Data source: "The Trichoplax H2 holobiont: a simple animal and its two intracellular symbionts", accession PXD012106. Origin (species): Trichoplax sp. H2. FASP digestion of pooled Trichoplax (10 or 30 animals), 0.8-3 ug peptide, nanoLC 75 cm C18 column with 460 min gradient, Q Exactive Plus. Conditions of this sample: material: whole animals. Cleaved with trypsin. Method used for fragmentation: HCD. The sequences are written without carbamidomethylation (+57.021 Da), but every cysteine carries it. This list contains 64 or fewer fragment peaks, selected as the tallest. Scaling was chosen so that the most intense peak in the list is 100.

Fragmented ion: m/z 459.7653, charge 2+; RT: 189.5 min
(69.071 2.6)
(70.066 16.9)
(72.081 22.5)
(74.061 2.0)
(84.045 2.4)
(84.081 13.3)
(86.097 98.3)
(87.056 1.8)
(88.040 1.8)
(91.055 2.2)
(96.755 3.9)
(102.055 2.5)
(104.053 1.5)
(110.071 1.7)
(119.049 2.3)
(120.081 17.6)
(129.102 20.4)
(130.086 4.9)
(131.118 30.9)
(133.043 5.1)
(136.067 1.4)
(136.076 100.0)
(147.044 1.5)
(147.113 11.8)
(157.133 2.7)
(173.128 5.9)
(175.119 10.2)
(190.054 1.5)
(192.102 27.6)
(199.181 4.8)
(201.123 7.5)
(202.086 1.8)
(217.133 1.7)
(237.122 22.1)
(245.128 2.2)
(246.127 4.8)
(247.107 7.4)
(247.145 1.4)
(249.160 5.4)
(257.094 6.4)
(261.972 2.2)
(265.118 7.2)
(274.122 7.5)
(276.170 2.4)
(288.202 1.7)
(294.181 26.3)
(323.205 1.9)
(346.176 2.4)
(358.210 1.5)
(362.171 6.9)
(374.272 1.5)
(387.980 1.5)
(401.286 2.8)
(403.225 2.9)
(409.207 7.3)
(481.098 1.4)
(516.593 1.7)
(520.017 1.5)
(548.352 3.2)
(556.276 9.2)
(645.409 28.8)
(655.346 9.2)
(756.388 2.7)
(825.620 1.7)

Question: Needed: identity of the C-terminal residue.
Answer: Arginine, symbol R.

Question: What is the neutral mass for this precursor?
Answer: 917.516 Da, the result of (m/z minus 1.00728) times 2.

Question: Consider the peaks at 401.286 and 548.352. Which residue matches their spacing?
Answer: For a gap of 147.066, the match is phenylalanine (F), with residue mass 147.068.

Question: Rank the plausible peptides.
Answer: ICPFLLR - 0.99

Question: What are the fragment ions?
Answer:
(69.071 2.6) unassigned
(70.066 16.9) immonium P
(72.081 22.5) unassigned
(74.061 2.0) unassigned
(84.045 2.4) unassigned
(84.081 13.3) unassigned
(86.097 98.3) immonium L/I
(87.056 1.8) unassigned
(88.040 1.8) unassigned
(91.055 2.2) unassigned
(96.755 3.9) unassigned
(102.055 2.5) unassigned
(104.053 1.5) unassigned
(110.071 1.7) unassigned
(119.049 2.3) unassigned
(120.081 17.6) immonium F
(129.102 20.4) unassigned
(130.086 4.9) unassigned
(131.118 30.9) unassigned
(133.043 5.1) immonium C(cam)
(136.067 1.4) unassigned
(136.076 100.0) unassigned
(147.044 1.5) unassigned
(147.113 11.8) unassigned
(157.133 2.7) unassigned
(173.128 5.9) unassigned
(175.119 10.2) y1
(190.054 1.5) unassigned
(192.102 27.6) unassigned
(199.181 4.8) unassigned
(201.123 7.5) unassigned
(202.086 1.8) unassigned
(217.133 1.7) unassigned
(237.122 22.1) unassigned
(245.128 2.2) unassigned
(246.127 4.8) a2
(247.107 7.4) unassigned
(247.145 1.4) unassigned
(249.160 5.4) unassigned
(257.094 6.4) unassigned
(261.972 2.2) unassigned
(265.118 7.2) unassigned
(274.122 7.5) b2
(276.170 2.4) unassigned
(288.202 1.7) y2
(294.181 26.3) unassigned
(323.205 1.9) y5 2+
(346.176 2.4) unassigned
(358.210 1.5) internal-PFL
(362.171 6.9) unassigned
(374.272 1.5) unassigned
(387.980 1.5) unassigned
(401.286 2.8) y3
(403.225 2.9) y6 2+
(409.207 7.3) unassigned
(481.098 1.4) unassigned
(516.593 1.7) unassigned
(520.017 1.5) unassigned
(548.352 3.2) y4
(556.276 9.2) unassigned
(645.409 28.8) y5
(655.346 9.2) unassigned
(756.388 2.7) unassigned
(825.620 1.7) unassigned
Looks chimeric with: YTVFDFK (2+), giving 147.11 y1; 265.12 b2; 294.18 y2; 409.21 y3; 556.28 y4; 655.35 y5; 756.39 y6